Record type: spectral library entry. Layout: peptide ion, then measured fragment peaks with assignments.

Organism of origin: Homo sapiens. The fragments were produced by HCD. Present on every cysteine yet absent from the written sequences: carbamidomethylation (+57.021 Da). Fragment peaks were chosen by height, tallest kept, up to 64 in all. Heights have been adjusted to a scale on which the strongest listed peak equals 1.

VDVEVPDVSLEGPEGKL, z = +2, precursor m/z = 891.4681
* 120.082, 0.019
* 129.103, 0.035
* 136.077, 0.012
* 175.120, 0.010
* 183.114, 0.012 internal SL-H2O
* 187.109, 0.048 a2
* 201.125, 0.048 internal SL
* 213.088, 0.020 internal PD
* 215.104, 0.160 b2
* 229.120, 0.209 internal VE
* 269.151, 0.020
* 284.125, 0.013 internal EGP
* 286.178, 0.021 a3
* 302.723, 0.016
* 312.158, 0.037 internal VPD
* 314.173, 0.212 b3
* 317.220, 0.018 y3
* 328.188, 0.073 internal VEV
* 344.147, 0.162 internal DVE
* 368.220, 0.016
* 372.143, 0.018
* 397.211, 0.020 internal LEGP
* 399.192, 0.013 internal PDVS
* 412.221, 0.018 internal PEGK
* 413.243, 0.014
* 415.221, 0.070 a4
* 425.206, 0.050 b4-H2O
* 443.216, 0.483 b4
* 469.243, 0.036
* 497.263, 0.038
* 512.275, 0.012 internal PDVSL
* 514.290, 0.064 a5
* 542.285, 0.076 b5
* 543.323, 0.033
* 598.288, 0.011
* 600.338, 0.164 y6
* 620.828, 0.058 y12^2
* 641.318, 0.024 internal PDVSLE
* 670.363, 0.022 y13^2
* 698.338, 0.015
* 711.370, 0.020 y7-H2O
* 729.383, 0.053 y7
* 753.714, 0.013
* 754.051, 0.019
* 754.375, 0.017
* 842.467, 0.032 y8
* 853.438, 0.012 b8
* 870.412, 0.012
* 924.434, 0.025
* 929.498, 0.080 y9
* 981.461, 0.015
* 1028.566, 0.064 y10
* 1082.045, 0.013
* 1109.553, 0.063
* 1127.562, 0.011
* 1143.599, 0.034 y11
* 1222.635, 0.036 y12-H2O
* 1240.649, 1.000 y12
* 1339.719, 0.080 y13
* 1450.744, 0.013 y14-H2O
* 1458.754, 0.018
* 1468.757, 0.046 y14
Estimated confidence: 99%

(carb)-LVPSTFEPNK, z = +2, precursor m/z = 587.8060
* 104.053, 0.021
* 107.557, 0.018
* 110.071, 0.039
* 116.071, 0.027
* 120.081, 0.090 imm. F
* 129.102, 1.000 a1
* 130.086, 0.054 y1-NH3
* 147.113, 0.150 y1
* 157.097, 0.681 b1
* 159.092, 0.051
* 166.816, 0.025
* 167.081, 0.030 internal PS-H2O
* 175.119, 0.050
* 185.092, 0.117 internal PS
* 185.165, 0.019
* 199.180, 0.022
* 201.122, 0.026
* 209.092, 0.028
* 212.103, 0.129 internal PN
* 213.087, 0.049
* 215.139, 0.050
* 221.129, 0.027 internal TF-CO
* 225.109, 0.018
* 226.118, 0.039
* 229.117, 0.026
* 229.155, 0.023
* 230.114, 0.020
* 243.135, 0.028
* 244.129, 0.041 y2-NH3
* 245.077, 0.023
* 249.122, 0.027 internal TF
* 256.165, 0.044 b2
* 260.196, 0.035
* 261.155, 0.077 y2
* 268.129, 0.113 internal PST-H2O
* 277.118, 0.032 internal FE
* 286.139, 0.073 internal PST
* 287.099, 0.025
* 323.169, 0.021
* 328.221, 0.020
* 340.198, 0.030 y3-H2O
* 341.181, 0.071 y3-NH3
* 342.129, 0.045
* 358.208, 0.544 y3
* 378.163, 0.020 internal TFE
* 387.202, 0.026
* 405.212, 0.056
* 433.209, 0.032 internal PSTF
* 469.239, 0.081 y4-H2O
* 487.250, 0.045 y4
* 532.799, 0.018
* 534.257, 0.048
* 544.239, 0.030
* 562.251, 0.099 internal PSTFE
* 634.318, 0.065 y5
* 662.307, 0.026
* 735.366, 0.115 y6
* 775.397, 0.021
* 786.387, 0.019
* 822.397, 0.168 y7
* 919.452, 0.451 y8
* 963.493, 0.022
* 1018.526, 0.020 y9
* 1033.065, 0.019
Estimated confidence: 99%

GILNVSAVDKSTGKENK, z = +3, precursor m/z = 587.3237
* 101.071, 0.101
* 102.055, 0.118 imm. E
* 110.072, 0.417
* 115.087, 0.030
* 120.081, 0.376
* 127.087, 0.030
* 129.066, 0.093
* 129.102, 1.000 y1-H2O
* 130.065, 0.074
* 130.086, 0.217 y1-NH3
* 131.081, 0.158 y2^2
* 133.043, 0.085
* 136.076, 0.259
* 141.102, 0.064
* 143.118, 0.579 a2
* 147.113, 0.260 y1
* 155.081, 0.027
* 157.061, 0.069
* 157.133, 0.049
* 158.092, 0.029
* 159.076, 0.105
* 167.093, 0.049
* 169.096, 0.060
* 171.076, 0.057
* 171.113, 0.174 b2
* 173.128, 0.047
* 175.119, 0.190
* 177.102, 0.130
* 183.114, 0.084
* 185.165, 0.029
* 186.124, 0.194
* 187.107, 0.028
* 187.144, 0.054
* 195.088, 0.054
* 197.128, 0.029
* 201.086, 0.051
* 201.123, 0.083
* 211.107, 0.056
* 213.123, 0.028
* 214.118, 0.086
* 215.139, 0.069
* 226.119, 0.122
* 228.134, 0.248
* 240.134, 0.145 internal VSA-H2O
* 244.128, 0.068 y2-NH3
* 258.144, 0.066 internal VSA
* 261.155, 0.083 y2
* 270.124, 0.098
* 283.140, 0.047
* 288.134, 0.048
* 303.175, 0.028
* 324.128, 0.048
* 354.176, 0.027
* 628.333, 0.027
* 632.326, 0.077 y12^2
* 641.362, 0.155
* 676.353, 0.053 y6
* 744.337, 0.029
* 757.442, 0.077
* 763.392, 0.101 y7
* 891.484, 0.055 y8
* 1006.516, 0.060 y9
* 1117.538, 0.028
* 1263.648, 0.027 y12
Estimated confidence: 99%